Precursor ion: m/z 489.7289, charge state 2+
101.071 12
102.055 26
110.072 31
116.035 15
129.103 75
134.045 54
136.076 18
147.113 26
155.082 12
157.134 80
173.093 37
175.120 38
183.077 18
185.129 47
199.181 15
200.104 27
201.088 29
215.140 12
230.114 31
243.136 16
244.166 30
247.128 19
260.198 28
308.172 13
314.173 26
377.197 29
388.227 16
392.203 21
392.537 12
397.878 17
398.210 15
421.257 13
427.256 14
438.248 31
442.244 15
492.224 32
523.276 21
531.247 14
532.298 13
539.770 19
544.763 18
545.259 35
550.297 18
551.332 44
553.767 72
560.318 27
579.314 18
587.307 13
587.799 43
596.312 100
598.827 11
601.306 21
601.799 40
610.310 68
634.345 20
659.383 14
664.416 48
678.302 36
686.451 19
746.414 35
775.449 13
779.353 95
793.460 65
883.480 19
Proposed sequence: AQTWDMAR - 90%
Elemental formula: C41H63N13O13S
Mass error: +4.4 ppm
Share of listed intensity explained: 15%
Bond coverage: 5 of 7
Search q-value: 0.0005
Species: Nitratidesulfovibrio vulgaris
Order taken from the database: A1-Q2, M6-A7
Identified fragments:
immonium Q: 101.071
y1: 175.120
b2-NH3: 183.077
b2: 200.104
y3: 377.197
y4: 492.224
y5: 678.302
y6: 779.353
Probable co-eluting peptide: ALELLGHPK/2 at m/z 489.29, with y1 147.113, b2 185.129, y2 244.166, b3 314.173, b4 427.256, y4 438.248, y5 551.332, y6 664.416, y7 793.460

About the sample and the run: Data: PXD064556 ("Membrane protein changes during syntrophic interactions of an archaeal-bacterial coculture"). Species listed for the study: Nitratidesulfovibrio vulgaris str. Hildenborough and Methanococcus maripaludis S2. The sample: material: whole cells; medium: CCMA medium, anaerobic, 37 °C; time: stationary phase. Proteolytic enzyme: trypsin. MS/MS on Orbitrap Exploris 480, fragmentation by HCD.